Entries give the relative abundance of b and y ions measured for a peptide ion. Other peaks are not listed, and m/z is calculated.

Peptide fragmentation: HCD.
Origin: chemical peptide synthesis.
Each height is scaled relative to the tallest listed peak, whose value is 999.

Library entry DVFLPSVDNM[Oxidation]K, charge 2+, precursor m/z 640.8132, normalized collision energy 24
(215.103 190) b2
(362.171 699) b3
(403.689 230) y7++
(408.191 20) y3
(460.231 60) y8++
(475.255 120) b4
(523.218 20) y4
(533.766 20) y9++
(622.286 10) y5
(709.319 30) y6
(806.371 999) y7
(919.455 90) y8
(1066.524 70) y9

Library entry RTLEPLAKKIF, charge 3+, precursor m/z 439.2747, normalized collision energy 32
(166.086 160) y1
(250.645 40) b4++
(258.156 50) b2
(279.170 20) y2
(299.171 20) b5++
(303.702 20) y5++
(360.244 20) y6++
(371.240 360) b3
(407.265 90) y3
(408.771 110) y7++
(473.292 40) y8++
(500.283 999) b4
(519.327 50) b9++
(535.360 70) y4
(575.869 80) b10++
(597.336 80) b5
(606.397 130) y5
(710.420 80) b6
(719.481 40) y6
(781.457 80) b7
(816.534 30) y7
(909.552 60) b8

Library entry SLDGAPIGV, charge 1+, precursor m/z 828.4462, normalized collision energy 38
(118.086 30) y1
(175.108 170) y2
(201.123 340) b2
(288.192 480) y3
(316.150 140) b3
(373.172 120) b4
(385.245 999) y4
(444.209 50) b5
(456.282 30) y5
(541.262 30) b6

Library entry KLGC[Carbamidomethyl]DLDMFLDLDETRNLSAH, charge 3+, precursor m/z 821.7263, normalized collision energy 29
(156.077 999) y1
(227.114 187) y2
(242.186 78) b2
(314.146 94) y3
(399.714 62) y7++
(464.236 94) y8++
(521.749 16) y9++
(574.265 78) b5
(578.291 203) y10++
(597.288 16) b10++
(635.805 31) y11++
(654.802 31) b11++
(687.349 47) b6
(692.347 47) y12++
(697.374 31) y6
(765.881 47) y13++
(798.422 78) y7
(802.376 125) b7
(831.401 109) y14++
(888.915 78) y15++
(927.464 62) y8
(933.417 125) b8
(945.457 109) y16++
(961.953 31) b16++
(1002.970 62) y17++
(1042.491 94) y9
(1075.516 94) b18++
(1080.485 94) b9
(1082.985 31) y18++
(1111.496 328) y19++
(1119.032 125) b19++
(1154.551 390) b20++
(1168.038 140) y20++
(1193.569 31) b10
(1270.602 62) y11
(1308.596 62) b11
(1383.686 31) y12

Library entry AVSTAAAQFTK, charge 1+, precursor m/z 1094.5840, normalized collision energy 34
(147.113 220) y1
(171.113 260) b2
(248.160 350) y2
(359.193 180) b4
(395.229 909) y3
(430.230 529) b5
(501.267 759) b6
(523.287 719) y4
(572.304 509) b7
(594.325 999) y5
(665.362 749) y6
(700.362 250) b8
(736.399 330) y7
(837.446 200) y8
(847.431 220) b9
(924.479 390) y9